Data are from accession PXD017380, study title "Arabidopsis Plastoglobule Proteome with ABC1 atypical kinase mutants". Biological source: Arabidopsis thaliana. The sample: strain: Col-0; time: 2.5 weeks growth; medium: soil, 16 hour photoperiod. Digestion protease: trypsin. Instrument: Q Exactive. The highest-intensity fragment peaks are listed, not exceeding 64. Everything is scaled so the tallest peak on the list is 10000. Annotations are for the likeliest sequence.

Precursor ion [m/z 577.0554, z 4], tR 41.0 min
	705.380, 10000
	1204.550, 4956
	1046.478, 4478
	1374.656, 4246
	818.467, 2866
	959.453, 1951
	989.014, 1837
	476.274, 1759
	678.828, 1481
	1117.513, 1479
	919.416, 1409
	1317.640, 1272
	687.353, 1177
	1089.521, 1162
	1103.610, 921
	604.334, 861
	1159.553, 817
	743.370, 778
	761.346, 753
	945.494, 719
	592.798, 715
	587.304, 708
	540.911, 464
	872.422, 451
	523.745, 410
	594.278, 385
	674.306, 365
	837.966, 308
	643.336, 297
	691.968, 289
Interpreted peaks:
476.274  y4
604.334  y5
705.380  y6
818.467  y7
945.494  y17^2
989.014  y18^2
1089.521  b11
1374.656  b14
587.304  y5-NH3
872.422  b9-NH3
592.798  b12-H2O^2
678.828  b14-H2O^2
Top hit: GLSASSETRAEIGDLITQLESK (90%)
Modified residues: none | Matched intensity: 54% | Bond coverage: 8 of 21 | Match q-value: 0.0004 | Observed mass: 2304.192 Da